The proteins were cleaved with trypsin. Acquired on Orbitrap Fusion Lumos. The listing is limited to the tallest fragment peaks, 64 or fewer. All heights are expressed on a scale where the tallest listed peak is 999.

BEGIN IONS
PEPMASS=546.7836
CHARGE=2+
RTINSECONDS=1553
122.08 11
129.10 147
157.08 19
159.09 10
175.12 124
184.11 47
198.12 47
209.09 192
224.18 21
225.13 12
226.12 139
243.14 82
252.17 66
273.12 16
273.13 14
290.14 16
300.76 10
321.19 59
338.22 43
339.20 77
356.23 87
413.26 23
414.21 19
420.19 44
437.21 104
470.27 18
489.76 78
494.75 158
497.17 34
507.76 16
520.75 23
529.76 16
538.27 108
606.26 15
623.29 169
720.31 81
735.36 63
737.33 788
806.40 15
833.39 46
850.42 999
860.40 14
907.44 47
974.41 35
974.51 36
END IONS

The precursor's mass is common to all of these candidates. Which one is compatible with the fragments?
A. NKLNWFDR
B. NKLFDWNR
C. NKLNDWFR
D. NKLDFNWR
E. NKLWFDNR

Answer: A

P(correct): 99%
Annotation: 159.09 [immonium W]; 175.12 [y_1]; 225.13 [b_2-H2O]; 226.12 [b_2-NH3]; 243.14 [b_2]; 273.12 [y_2-NH3]; 290.14 [y_2]; 338.22 [b_3-H2O]; 339.20 [b_3-NH3]; 356.23 [b_3]; 414.21 [internal LNW]; 420.19 [y_3-NH3]; 437.21 [y_3]; 470.27 [b_4]; 489.76 [y_7++]; 538.27 [prec-NH3++]; 606.26 [y_4-NH3]; 623.29 [y_4]; 720.31 [y_5-NH3]; 737.33 [y_5]; 833.39 [y_6-NH3]; 850.42 [y_6]